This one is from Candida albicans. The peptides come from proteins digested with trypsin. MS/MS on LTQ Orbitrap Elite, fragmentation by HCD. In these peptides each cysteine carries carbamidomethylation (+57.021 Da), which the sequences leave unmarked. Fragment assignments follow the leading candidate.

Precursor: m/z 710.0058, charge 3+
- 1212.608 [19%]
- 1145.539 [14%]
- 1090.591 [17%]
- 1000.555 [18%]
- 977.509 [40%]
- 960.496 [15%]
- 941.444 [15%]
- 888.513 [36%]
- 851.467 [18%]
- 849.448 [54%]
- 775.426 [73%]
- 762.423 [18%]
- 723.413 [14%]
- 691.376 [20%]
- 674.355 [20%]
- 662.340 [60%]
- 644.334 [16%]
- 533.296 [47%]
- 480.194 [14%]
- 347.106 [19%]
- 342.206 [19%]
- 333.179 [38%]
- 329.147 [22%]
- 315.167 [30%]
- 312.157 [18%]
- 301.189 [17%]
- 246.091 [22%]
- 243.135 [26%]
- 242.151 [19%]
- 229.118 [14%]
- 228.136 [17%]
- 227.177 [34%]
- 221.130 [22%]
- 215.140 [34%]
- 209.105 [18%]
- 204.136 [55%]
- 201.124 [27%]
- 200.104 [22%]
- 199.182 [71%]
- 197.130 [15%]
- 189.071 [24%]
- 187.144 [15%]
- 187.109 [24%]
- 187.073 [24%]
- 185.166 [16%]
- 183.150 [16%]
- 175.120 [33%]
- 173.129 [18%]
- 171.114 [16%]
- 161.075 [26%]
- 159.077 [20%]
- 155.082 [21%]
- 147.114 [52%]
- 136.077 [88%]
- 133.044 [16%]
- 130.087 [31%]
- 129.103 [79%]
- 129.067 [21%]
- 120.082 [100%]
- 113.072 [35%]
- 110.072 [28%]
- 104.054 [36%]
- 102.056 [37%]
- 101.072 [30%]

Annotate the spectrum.
147.114 [y1 +K], 204.136 [y2 +G], 333.179 [y3 +E], 533.296 [y5 +SI], 662.340 [y6 +E], 775.426 [y7 +I], 888.513 [y8 +L], 189.071 [b2 +GM], 246.091 [b3 +G], 480.194 [b5 +AY], 129.103 [y1-H2O], 130.087 [y1-NH3], 187.109 [y2-NH3], 315.167 [y3-H2O], 644.334 [y6-H2O], 161.075 [a2], 347.106 [int(CGE)], 102.056 [imm(E)], 104.054 [imm(M)], 133.044 [imm(C(cam))], 136.077 [imm(Y)]

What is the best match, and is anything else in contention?
GMGAYICGEETALIESIEGK
Chance of being right: 0.99

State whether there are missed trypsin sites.
No site was missed.

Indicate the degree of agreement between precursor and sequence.
Error +4.3 ppm vs. calculated m/z 710.0027.